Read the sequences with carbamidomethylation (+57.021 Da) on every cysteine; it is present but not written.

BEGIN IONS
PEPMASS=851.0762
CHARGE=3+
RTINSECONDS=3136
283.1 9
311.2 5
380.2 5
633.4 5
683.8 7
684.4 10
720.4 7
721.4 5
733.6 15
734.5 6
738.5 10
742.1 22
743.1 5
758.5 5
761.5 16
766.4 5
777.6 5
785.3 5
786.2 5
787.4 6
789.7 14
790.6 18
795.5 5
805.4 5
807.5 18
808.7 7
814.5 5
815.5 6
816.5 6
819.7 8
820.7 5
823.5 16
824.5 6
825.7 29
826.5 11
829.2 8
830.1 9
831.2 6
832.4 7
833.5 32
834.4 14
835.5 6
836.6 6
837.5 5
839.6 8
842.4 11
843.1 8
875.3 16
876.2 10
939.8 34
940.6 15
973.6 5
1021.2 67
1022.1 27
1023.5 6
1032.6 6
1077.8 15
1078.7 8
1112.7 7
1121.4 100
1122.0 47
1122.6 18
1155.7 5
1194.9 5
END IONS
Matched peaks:
mz,ion
761.5,y6
1023.5,y8 +FD
633.4,y11++ +QGG
683.8,y12++ +T
733.6,y13++ +V
789.7,y14++ +L
825.7,y15++ +A
875.3,y16++ +V
939.8,y17++ +E
1021.2,y18++ +Y
1077.8,y19++ +L
1121.4,y20++ +S
311.2,b2 +YF
973.6,b8
380.2,b3-H2O
785.3,b6-H2O
283.1,a2
Candidate peptides:
#1 YFSLYEVALVTQGGFDYAHSQR, probability 90%
Mass error: -4.4 ppm; Intensity explained: 43%; Cleavages seen: 12 of 21; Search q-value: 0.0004; Neutral mass: 2550.207 Da

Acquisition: Experimental condition: run type: standard; material: synthetic tryptic peptide pool. Mass spectrometer Orbitrap Fusion ETD, fragmentation CID. Fragment masses are of low resolution, good to about 0.5 m/z. These are synthetic peptides, not a digest.